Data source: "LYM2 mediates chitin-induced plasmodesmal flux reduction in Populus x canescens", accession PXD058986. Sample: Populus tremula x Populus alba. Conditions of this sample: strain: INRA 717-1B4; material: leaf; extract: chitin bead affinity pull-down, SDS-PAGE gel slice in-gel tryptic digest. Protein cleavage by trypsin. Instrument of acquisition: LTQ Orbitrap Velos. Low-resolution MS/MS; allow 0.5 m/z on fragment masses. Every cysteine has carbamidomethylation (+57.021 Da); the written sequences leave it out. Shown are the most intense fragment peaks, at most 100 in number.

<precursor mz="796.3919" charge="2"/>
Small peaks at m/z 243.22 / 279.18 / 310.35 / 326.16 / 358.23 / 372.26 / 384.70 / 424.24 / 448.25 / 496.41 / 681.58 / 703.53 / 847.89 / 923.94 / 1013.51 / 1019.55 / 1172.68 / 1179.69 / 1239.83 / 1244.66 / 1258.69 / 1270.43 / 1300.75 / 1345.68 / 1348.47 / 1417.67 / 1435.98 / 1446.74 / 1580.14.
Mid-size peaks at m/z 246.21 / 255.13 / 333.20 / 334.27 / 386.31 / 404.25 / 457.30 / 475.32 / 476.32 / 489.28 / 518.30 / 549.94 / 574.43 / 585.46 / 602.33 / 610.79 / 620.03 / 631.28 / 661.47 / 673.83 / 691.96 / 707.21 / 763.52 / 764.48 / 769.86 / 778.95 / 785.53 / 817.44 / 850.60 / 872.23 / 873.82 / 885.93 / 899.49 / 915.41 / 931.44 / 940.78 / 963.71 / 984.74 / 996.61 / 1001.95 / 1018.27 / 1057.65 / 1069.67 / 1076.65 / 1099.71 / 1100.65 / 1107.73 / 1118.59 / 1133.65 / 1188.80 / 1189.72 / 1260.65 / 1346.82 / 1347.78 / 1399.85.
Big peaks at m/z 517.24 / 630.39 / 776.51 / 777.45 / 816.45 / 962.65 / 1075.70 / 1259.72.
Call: [Gln->pyro-Glu]-QELYLWDSVAASAR
Reliability: secure
Mods: cyclisation to pyroglutamate on the N-terminus; Molecular formula: C72H106N18O23; Intensity explained: 73%; Backbone bonds with an ion: 11 of 13; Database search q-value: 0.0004; Precursor neutral mass: 1590.769 Da; Order not fixed by the main ion series: Q1-L3
Ions assigned:
y2	246.21
a3	326.16
y3	333.20
y4-H2O	386.31
y4	404.25
y5-H2O	457.30
y5	475.32
y5 M+1	476.32
a4	489.28
b4	517.24
b4 M+1	518.30
y6	574.43
a5	602.33
y11 2+	620.03
b5	630.39
b5 M+1	631.28
y7	661.47
y8	776.51
y8 M+1	777.45
b6	816.45
b6 M+1	817.44
b7	931.44
y9	962.65
y9 M+1	963.71
y10-H2O	1057.65
y10	1075.70
y10 M+1	1076.65
b9-H2O	1099.71
b10	1188.80
b10 M+1	1189.72
b11	1259.72
b11 M+1	1260.65
b12	1346.82
b12 M+1	1347.78
b13-H2O	1399.85
b13	1417.67